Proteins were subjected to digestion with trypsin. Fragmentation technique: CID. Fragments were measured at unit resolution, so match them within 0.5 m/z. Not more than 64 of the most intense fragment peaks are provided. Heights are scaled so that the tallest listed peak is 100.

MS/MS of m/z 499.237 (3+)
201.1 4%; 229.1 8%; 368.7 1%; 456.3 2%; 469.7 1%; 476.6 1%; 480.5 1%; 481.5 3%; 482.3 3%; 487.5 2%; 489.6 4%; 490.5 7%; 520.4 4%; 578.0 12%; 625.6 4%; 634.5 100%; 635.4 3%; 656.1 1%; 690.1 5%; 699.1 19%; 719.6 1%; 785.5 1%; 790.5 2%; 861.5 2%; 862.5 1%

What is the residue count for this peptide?
It contains 13 residues.

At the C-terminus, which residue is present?
Residue: lysine (K).

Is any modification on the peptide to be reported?
No, none.

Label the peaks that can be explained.
634.5  y11(2+)
699.1  y12(2+)
578.0  y10(2+)
229.1  b2
201.1  a2
520.4  y9(2+)
481.5  b9(2+)

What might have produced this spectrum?
VELDTSDSNMKEK
Est. probability: 0.99